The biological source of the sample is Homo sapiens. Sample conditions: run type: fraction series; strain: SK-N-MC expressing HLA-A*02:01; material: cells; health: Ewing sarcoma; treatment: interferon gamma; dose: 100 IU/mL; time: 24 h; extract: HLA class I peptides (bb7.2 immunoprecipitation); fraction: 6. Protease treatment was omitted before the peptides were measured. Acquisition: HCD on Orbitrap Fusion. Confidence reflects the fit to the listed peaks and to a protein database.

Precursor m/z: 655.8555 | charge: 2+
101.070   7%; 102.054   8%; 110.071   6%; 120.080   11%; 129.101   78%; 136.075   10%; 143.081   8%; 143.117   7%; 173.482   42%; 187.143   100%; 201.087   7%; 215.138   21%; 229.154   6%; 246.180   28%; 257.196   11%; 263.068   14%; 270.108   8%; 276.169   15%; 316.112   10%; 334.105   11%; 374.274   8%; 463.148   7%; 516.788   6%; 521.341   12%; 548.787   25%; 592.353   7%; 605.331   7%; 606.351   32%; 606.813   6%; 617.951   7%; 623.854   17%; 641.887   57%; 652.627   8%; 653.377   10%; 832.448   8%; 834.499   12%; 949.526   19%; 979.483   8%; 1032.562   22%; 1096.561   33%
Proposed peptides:
* TLM[+15.9949]DAELFKKV 99%
Mods: oxidation on M3
Calculated monoisotopic mass: 1309.6952 Da
Precursor error: +1.0 ppm
Bond coverage: 7 of 10
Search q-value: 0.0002
Observed mass: 1309.696 Da
Stretches of unproven order: A5-L7, K10-V11
Peaks accounted for:
102.054	immonium E
120.080	immonium F
187.143	a2
215.138	b2
229.154	y2-17
246.180	y2
316.112	DAE internal
334.105	M[+15.9949]DA internal
374.274	y3
463.148	M[+15.9949]DAE internal
516.788	y9-64^2
521.341	y4
548.787	y9^2
605.331	y10^2
623.854	precursor-64^2
834.499	y7
949.526	y8
1032.562	y9-64
1096.561	y9